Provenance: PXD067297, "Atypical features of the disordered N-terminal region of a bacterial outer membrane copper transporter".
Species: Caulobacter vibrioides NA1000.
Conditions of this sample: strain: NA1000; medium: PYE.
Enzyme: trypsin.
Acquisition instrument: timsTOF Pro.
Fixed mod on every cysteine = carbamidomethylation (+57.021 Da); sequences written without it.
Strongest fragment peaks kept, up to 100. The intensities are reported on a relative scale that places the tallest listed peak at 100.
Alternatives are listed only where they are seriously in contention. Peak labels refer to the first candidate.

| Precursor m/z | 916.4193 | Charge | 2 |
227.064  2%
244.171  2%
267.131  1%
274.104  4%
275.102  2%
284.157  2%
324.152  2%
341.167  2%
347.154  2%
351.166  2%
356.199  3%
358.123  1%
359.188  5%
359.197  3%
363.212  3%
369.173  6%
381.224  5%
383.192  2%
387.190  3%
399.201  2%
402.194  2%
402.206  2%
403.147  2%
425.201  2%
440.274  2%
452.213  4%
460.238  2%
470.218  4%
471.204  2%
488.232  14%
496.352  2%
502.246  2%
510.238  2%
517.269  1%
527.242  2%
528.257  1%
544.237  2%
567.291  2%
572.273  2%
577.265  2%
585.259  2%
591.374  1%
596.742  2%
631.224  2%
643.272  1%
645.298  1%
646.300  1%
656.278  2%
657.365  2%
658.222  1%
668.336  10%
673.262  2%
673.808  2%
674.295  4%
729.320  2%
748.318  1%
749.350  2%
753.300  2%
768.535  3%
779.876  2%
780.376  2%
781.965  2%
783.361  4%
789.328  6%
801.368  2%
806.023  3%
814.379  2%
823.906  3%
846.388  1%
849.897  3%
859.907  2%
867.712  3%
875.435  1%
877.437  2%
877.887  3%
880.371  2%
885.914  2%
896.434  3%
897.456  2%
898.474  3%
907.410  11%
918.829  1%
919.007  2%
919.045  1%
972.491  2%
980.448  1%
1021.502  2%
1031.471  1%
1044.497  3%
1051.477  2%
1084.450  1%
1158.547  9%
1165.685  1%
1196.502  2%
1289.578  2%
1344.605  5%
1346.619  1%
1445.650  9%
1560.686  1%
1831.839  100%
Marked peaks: 1831.839 parent, 488.232 b(5), 907.410 parent-H2O(2+), 668.336 y(6), 1445.650 y(13), 1158.547 y(10), 789.328 b(8), 369.173 b(4)-H2O, 1344.605 y(12), 381.224 y(3), 674.295 b(7), 783.361 y(7), 470.218 b(5)-H2O, 274.104 b(3), 849.897 y(16)-H2O(2+), 387.190 b(4), 363.212 y(3)-H2O, 896.434 y(8), 567.291 y(5), 460.238 a(5), 656.278 b(7)-H2O, 780.376 y(14)(2+)+i, 779.876 y(14)(2+), 814.379 y(15)-H2O(2+), 527.242 b(6)-H2O, 403.147 int(TGED), 646.300 a(7), 1031.471 b(10)-H2O
Putative peptide: DASLTGEDFLDTADHPK 0.99
Mods: none
Theoretical neutral mass: 1830.8272 Da
Matched intensity: 61%
From protein: YceI/cytochrome b561 periplasmic protein (CCNA_03502, A0A0H3CF39)
Residues: 326-342
Neutral mass: 1830.824 Da
Stretches of unproven order: D1-S3, G6-E7, A13-D14, H15-K17